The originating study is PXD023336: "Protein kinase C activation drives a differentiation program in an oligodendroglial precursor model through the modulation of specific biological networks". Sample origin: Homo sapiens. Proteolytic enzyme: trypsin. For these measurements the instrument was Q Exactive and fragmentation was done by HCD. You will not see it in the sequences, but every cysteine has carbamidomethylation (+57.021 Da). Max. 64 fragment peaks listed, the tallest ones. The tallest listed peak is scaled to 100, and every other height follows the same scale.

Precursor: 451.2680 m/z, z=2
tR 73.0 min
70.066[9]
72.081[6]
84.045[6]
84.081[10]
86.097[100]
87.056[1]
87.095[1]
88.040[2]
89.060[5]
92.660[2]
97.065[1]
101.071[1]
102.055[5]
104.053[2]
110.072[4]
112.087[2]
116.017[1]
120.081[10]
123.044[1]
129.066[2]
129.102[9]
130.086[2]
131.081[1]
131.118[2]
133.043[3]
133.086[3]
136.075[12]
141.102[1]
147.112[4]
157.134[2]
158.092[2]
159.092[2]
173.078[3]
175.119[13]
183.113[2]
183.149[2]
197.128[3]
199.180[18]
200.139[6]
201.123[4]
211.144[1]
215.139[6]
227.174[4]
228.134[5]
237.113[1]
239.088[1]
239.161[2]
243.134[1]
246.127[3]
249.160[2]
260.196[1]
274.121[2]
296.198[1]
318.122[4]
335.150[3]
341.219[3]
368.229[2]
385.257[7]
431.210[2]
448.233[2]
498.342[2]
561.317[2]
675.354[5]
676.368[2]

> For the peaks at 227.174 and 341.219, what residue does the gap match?
A gap of 114.045 fits asparagine (N), residue mass 114.043.

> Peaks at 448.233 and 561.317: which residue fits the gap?
A difference of 113.084 is observed; it matches leucine or isoleucine (L/I), residue mass 113.084.

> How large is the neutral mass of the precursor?
900.521 Da = 2 × (m/z − 1.00728).

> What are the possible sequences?
LLNLLCR
Conf.: secure, 99%
Lower-ranked matches: nothing close

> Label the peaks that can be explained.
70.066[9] ?
72.081[6] ?
84.045[6] ?
84.081[10] ?
86.097[100] imm L/I
87.056[1] imm N
87.095[1] ?
88.040[2] ?
89.060[5] ?
92.660[2] ?
97.065[1] ?
101.071[1] ?
102.055[5] ?
104.053[2] ?
110.072[4] ?
112.087[2] imm R-NH3
116.017[1] ?
120.081[10] ?
123.044[1] ?
129.066[2] ?
129.102[9] ?
130.086[2] ?
131.081[1] ?
131.118[2] ?
133.043[3] imm C(cam)
133.086[3] ?
136.075[12] ?
141.102[1] ?
147.112[4] ?
157.134[2] ?
158.092[2] y1-NH3
159.092[2] ?
173.078[3] ?
175.119[13] y1
183.113[2] ?
183.149[2] ?
197.128[3] ?
199.180[18] a2
200.139[6] internal-LN-CO
201.123[4] ?
211.144[1] ?
215.139[6] ?
227.174[4] b2
228.134[5] internal-LN
237.113[1] ?
239.088[1] ?
239.161[2] ?
243.134[1] ?
246.127[3] internal-LC-CO
249.160[2] ?
260.196[1] ?
274.121[2] internal-LC
296.198[1] ?
318.122[4] y2-NH3
335.150[3] y2
341.219[3] b3
368.229[2] ?
385.257[7] ?
431.210[2] y3-NH3
448.233[2] y3
498.342[2] ?
561.317[2] y4
675.354[5] y5
676.368[2] ?

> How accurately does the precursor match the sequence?
Theoretical m/z = 451.2680, thus error = -0.1 ppm.